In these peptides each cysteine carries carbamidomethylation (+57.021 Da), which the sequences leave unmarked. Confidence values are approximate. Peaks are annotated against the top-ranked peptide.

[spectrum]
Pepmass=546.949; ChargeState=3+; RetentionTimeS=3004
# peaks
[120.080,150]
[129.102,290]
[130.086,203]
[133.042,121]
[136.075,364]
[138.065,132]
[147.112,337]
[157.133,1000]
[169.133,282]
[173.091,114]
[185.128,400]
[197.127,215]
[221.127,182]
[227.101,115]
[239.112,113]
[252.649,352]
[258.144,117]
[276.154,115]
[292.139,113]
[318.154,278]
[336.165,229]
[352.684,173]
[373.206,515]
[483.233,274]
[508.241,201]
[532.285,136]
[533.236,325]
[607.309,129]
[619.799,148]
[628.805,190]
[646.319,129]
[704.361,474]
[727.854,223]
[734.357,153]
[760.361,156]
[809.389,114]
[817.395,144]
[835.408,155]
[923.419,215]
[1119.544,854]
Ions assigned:
- 129.102: y1-18
- 130.086: y1-17
- 133.042: imm(C(cam))
- 136.075: imm(Y)
- 147.112: y1
- 157.133: a2
- 169.133: int. PV-28
- 185.128: b2
- 197.127: int. PV
- 227.101: int. PE
- 239.112: int. TH
- 258.144: y2-18
- 276.154: y2
- 318.154: int. PTH-18
- 336.165: int. PTH
- 373.206: y3
- 532.285: int. PTHPV
- 533.236: y4
- 619.799: y10-18^2+
- 628.805: y10^2+
- 646.319: y5
- 727.854: y12^2+
- 760.361: y6
- 923.419: y7
- 1119.544: y9
Candidate: LAPTHPVYNICPEK
Posterior probability: 99%
Modifications: only the fixed ones
Formula: C74H115N19O21S
Share of listed intensity explained: 71%
Source protein: Protein farnesyltransferase subunit beta (FNTB, A0A671WKV3)
Protein's organism: Sparus aurata
Neutral mass: 1637.825 Da
Residues the ladder does not order: L1-A2, P3-T4, P6-V7

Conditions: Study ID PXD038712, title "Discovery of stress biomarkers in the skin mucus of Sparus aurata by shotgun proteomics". Taxon: Sparus aurata. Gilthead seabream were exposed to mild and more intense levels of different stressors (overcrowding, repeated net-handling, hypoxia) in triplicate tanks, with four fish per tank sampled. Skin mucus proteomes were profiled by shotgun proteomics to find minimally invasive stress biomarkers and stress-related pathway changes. The sample: material: skin mucus; treatment: hypoxia. Enzyme used for proteolysis: trypsin. Instrument = Q Exactive.